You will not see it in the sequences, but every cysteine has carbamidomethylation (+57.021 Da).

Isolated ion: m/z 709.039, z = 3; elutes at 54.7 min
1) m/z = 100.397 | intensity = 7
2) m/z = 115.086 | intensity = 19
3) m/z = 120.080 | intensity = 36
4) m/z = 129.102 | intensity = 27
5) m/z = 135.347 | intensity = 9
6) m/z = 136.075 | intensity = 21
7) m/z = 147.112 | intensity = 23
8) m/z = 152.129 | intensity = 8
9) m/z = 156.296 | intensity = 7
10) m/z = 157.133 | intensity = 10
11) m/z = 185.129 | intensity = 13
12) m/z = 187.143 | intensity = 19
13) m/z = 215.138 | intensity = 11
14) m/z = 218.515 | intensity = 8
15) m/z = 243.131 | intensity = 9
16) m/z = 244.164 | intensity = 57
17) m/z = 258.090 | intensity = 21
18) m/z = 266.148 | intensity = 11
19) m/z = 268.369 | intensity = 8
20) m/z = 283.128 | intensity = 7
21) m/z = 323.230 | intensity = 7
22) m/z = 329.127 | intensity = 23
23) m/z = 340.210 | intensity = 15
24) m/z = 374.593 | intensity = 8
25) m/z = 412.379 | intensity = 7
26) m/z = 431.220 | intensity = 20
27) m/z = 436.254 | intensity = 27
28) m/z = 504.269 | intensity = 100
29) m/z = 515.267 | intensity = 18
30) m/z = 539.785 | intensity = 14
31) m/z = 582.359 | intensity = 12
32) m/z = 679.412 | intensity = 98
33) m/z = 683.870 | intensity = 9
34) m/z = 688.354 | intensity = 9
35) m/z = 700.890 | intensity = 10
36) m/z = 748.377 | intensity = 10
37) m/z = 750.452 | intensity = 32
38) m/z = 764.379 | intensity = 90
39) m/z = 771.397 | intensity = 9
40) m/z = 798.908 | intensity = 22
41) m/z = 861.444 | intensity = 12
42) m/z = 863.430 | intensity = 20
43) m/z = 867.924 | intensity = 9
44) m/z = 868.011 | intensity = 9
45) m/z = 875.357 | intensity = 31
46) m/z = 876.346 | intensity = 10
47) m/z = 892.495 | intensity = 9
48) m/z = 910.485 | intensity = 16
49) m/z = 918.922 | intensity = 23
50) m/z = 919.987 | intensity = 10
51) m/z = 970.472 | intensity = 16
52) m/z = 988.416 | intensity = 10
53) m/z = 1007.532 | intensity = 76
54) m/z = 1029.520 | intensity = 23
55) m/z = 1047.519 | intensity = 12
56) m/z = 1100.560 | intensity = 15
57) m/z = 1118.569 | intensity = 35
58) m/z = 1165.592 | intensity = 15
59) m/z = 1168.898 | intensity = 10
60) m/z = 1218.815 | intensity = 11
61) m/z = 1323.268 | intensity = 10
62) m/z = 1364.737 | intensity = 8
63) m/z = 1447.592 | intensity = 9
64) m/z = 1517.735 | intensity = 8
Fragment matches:
147.112: y1
244.164: y2
582.359: y5
679.412: y6
340.210: y6^2
750.452: y7
910.485: y8
1007.532: y9
504.269: y9^2
539.785: y10^2
1165.592: y11
764.379: b6
431.220: b7^2
1118.569: b10
129.102: y1-18
1029.520: b9-18
515.267: b9-18^2
1100.560: b10-18
187.143: int(IT-28)
215.138: int(IT)
258.090: int(PC)
266.148: int(APP)
329.127: int(APC)
436.254: int(PPLQ)
136.075: Imm-Y
Potential peptides:
1) (ac)-KTYITDPVSAPCAPPLQPK | 99%
Mods: acetylation on the N-terminus | Molecular formula: C96H153N23O29S | Calculated mass: 2124.0925 Da | Matched intensity: 64% | Protein: Lipoma-preferred partner (LPP, Q93052)

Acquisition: Sample: Homo sapiens. Enzymatic digestion was performed using trypsin. The experiment used HCD for fragmentation.